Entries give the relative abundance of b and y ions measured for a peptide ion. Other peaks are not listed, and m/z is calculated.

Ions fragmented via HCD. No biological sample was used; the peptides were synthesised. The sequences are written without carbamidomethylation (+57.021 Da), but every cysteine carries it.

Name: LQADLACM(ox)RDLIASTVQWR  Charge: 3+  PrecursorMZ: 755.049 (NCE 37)
-----
175.119;57 = y(1)
242.150;100 = b(2)
313.187;14 = b(3)
361.198;18 = y(2)
428.214;9 = b(4)
489.257;17 = y(3)
588.325;17 = y(4)
595.768;4 = b(10)^2
672.873;13 = y(11)^2
689.373;17 = y(5)
746.390;4 = y(12)^2
776.405;51 = y(6)
826.406;7 = y(13)^2
847.442;100 = y(7)
861.924;8 = y(14)^2
918.466;12 = y(15)^2
960.526;33 = y(8)
975.980;5 = y(16)^2
1011.498;17 = y(17)^2
1073.610;28 = y(9)
1188.637;18 = y(10)
-----

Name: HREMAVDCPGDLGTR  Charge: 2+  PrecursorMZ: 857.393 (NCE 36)
-----
175.119;24 = y(1)
294.167;14 = b(2)
333.188;5 = y(3)
446.272;100 = y(4)
625.287;5 = b(5)
634.761;8 = b(11)^2
715.373;8 = y(7)
724.356;11 = b(6)
788.864;4 = y(14)^2
839.383;89 = b(7)
875.404;71 = y(8)
990.431;8 = y(9)
999.414;4 = b(8)
1089.499;4 = y(10)
1160.536;4 = y(11)
1268.515;45 = b(11)
1420.620;13 = y(13)
-----

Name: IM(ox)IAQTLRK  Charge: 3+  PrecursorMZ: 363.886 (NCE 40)
-----
147.113;38 = y(1)
261.127;62 = b(2)
303.214;28 = y(2)
374.211;12 = b(3)
416.298;34 = y(3)
517.346;53 = y(4)
645.404;43 = y(5)
716.441;100 = y(6)
829.525;7 = y(7)
-----

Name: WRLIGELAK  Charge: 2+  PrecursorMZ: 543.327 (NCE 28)
-----
147.113;68 = y(1)
218.150;50 = y(2)
331.234;25 = y(3)
343.188;8 = b(2)
378.214;7 = b(6)^2
434.756;8 = b(7)^2
456.272;7 = b(3)
470.274;3 = b(8)^2
517.298;9 = y(5)
569.356;10 = b(4)
626.377;3 = b(5)
630.382;3 = y(6)
743.466;14 = y(7)
755.420;87 = b(6)
868.504;74 = b(7)
939.541;100 = b(8)
-----

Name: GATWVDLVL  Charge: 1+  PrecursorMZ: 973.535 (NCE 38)
-----
129.066;25 = b(2)
230.114;100 = b(3)
231.170;10 = y(2)
416.193;27 = b(4)
515.261;18 = b(5)
630.288;8 = b(6)
743.372;6 = b(7)
-----

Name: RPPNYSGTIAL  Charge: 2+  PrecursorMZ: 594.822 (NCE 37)
-----
132.102;37 = y(1)
203.139;40 = y(2)
254.161;2 = b(2)
314.664;1 = b(5)^2
358.180;4 = b(6)^2
386.690;2 = b(7)^2
437.214;12 = b(8)^2
465.257;7 = b(4)
493.756;3 = b(9)^2
529.275;3 = b(10)^2
628.320;12 = b(5)
715.352;10 = b(6)
772.374;19 = b(7)
873.421;100 = b(8)
986.505;32 = b(9)
1057.542;14 = b(10)
-----

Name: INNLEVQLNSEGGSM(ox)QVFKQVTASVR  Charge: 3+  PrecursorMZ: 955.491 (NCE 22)
-----
175.119;10 = y(1)
228.134;53 = b(2)
342.177;75 = b(3)
455.261;50 = b(4)
584.304;50 = b(5)
683.372;37 = b(6)
748.898;11 = y(13)^2
805.920;27 = y(15)^2
811.431;23 = b(7)
870.441;20 = y(16)^2
913.957;54 = y(17)^2
924.515;22 = b(8)
970.978;84 = y(18)^2
1027.520;76 = y(19)^2
1091.550;100 = y(20)^2
1125.590;16 = b(10)
1141.084;59 = y(21)^2
1205.605;74 = y(22)^2
1262.147;17 = y(23)^2
-----

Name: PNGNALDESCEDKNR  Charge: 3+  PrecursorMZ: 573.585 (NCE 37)
-----
175.119;57 = y(1)
212.103;67 = b(2)
269.124;24 = b(3)
289.162;29 = y(2)
417.257;71 = y(3)
454.204;37 = b(5)
454.698;38 = y(7)^2
519.219;24 = y(8)^2
532.284;68 = y(4)
576.733;42 = y(9)^2
633.275;39 = y(10)^2
661.326;50 = y(5)
668.794;38 = y(11)^2
682.315;26 = b(7)
754.326;16 = y(13)^2
821.357;62 = y(6)
908.389;75 = y(7)
1037.432;39 = y(8)
1152.459;100 = y(9)
1265.543;24 = y(10)
1336.580;18 = y(11)
-----

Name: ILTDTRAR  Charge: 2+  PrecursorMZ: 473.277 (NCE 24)
-----
175.119;28 = y(1)
227.175;30 = b(2)
246.156;5 = y(2)
252.156;100 = y(4)^2
309.670;7 = y(5)^2
360.193;22 = y(6)^2
416.735;18 = y(7)^2
443.250;7 = b(4)
503.305;19 = y(4)
618.332;10 = y(5)
719.379;31 = y(6)
771.436;9 = b(7)
832.464;6 = y(7)
-----

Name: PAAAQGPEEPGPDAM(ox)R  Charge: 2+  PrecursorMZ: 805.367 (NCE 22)
-----
169.097;15 = b(2)
175.119;10 = y(1)
240.134;28 = b(3)
311.171;36 = b(4)
393.191;17 = y(3)
439.230;61 = b(5)
496.251;29 = b(6)
650.285;15 = y(12)^2
662.293;14 = y(6)
685.804;16 = y(13)^2
721.322;22 = y(14)^2
722.347;15 = b(8)
759.345;100 = y(7)
851.389;61 = b(9)
888.388;16 = y(8)
1114.483;36 = y(10)
1171.505;72 = y(11)
1299.563;18 = y(12)
-----